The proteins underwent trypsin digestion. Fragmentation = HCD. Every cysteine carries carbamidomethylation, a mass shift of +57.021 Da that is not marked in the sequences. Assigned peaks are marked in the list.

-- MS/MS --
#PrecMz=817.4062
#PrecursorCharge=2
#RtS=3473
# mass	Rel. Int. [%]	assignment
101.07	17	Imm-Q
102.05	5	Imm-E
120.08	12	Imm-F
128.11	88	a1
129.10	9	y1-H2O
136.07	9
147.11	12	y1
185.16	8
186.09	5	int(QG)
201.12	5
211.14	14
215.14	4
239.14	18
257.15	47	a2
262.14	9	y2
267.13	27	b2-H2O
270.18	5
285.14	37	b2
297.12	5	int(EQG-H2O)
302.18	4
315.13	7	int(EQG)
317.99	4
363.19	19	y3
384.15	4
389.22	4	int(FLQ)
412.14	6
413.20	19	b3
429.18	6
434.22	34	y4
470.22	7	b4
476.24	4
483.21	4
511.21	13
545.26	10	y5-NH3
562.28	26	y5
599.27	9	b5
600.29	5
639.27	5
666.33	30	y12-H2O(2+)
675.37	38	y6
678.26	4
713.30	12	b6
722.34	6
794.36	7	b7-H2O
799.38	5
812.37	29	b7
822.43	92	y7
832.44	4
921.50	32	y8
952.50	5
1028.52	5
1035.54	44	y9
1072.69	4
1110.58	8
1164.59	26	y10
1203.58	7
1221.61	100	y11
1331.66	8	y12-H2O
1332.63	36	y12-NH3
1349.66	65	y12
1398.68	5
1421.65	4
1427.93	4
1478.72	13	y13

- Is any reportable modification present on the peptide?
  Yes: acetylation on the N-terminus.

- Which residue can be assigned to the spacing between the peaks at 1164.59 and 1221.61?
  The gap comes to 57.02. The residue that fits is glycine (G), residue mass 57.02.

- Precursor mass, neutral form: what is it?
  Applying (m/z − 1.00728) × 2 yields 1632.798 Da.

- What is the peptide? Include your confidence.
  (ac)-LEQGENVFLQATDK (confidence 0.99)

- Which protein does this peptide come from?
  Complement C1q subcomponent subunit B (C1QB, P02746), residues 216 to 229.

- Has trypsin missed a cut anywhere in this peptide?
  None were missed.

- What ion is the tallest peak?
  m/z 1221.61 is labelled y11, which refers to the last 11 residues (GENVFLQATDK), charge 1+.